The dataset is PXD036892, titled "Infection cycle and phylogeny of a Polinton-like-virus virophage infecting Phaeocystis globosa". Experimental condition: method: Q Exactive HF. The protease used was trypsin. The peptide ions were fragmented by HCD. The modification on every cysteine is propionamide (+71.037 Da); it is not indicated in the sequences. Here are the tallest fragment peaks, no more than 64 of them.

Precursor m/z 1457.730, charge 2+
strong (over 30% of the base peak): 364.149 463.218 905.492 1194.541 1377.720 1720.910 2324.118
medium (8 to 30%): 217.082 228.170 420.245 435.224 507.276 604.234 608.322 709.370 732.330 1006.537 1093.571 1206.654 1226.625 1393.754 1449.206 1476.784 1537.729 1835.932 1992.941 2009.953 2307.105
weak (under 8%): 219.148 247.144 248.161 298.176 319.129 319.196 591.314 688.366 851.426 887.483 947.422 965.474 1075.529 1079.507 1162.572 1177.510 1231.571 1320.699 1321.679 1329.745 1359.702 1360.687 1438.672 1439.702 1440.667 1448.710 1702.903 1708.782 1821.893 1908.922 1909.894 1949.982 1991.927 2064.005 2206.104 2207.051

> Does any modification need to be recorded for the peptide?
None.

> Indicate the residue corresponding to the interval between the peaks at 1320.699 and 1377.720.
They sit 57.021 apart, and that matches glycine (G) (residue mass 57.021).

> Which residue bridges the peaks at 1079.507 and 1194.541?
The difference is 115.034, which corresponds to aspartate (D), residue mass 115.027.

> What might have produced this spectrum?
SEFVKPYNNDPFVGNLSTPVTTSTATK
Posterior probability: 99%
Alternative assignments: none in contention

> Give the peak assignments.
  217.082 b2
  219.148 internal FV-CO
  228.170 internal VK
  247.144 internal FV
  248.161 y2
  298.176 internal TPV
  319.196 y3
  364.149 b3
  420.245 y4
  435.224 a4
  463.218 b4
  507.276 y5
  591.314 b5
  604.234 internal PYNND
  608.322 y6
  688.366 b6
  709.370 y7
  851.426 b7
  887.483 y9-H2O
  905.492 y9
  965.474 b8
  1006.537 y10
  1079.507 b9
  1093.571 y11
  1162.572 y22^2
  1177.510 b10-NH3
  1194.541 b10
  1206.654 y12
  1226.625 y23^2
  1320.699 y13
  1359.702 y14-H2O
  1360.687 y14-NH3
  1377.720 y14
  1438.672 b12
  1448.710 prec-H2O^2
  1449.206 prec-NH3^2
  1476.784 y15
  1537.729 b13
  1702.903 y17-H2O
  1708.782 b15
  1720.910 y17
  1821.893 b16
  1835.932 y18
  1908.922 b17
  1949.982 y19
  1991.927 b18-H2O
  1992.941 b18-NH3
  2009.953 b18
  2064.005 y20
  2206.104 b20
  2307.105 b21
  2324.118 y22

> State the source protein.
Photosystem I reaction center subunit XI (psaL, G9FI92, Phaeocystis antarctica), residues 2 to 28 (other genes whose proteins hold it: 1).

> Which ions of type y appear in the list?
y2, y3, y4, y5, y6, y7, y9, y10, y11, y12, y13, y14, y15, y17, y18, y19, y20, y22 and y23.

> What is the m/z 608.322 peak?
The signal at m/z 608.322 is annotated y6: the last 6 residues (TSTATK), charge 1+.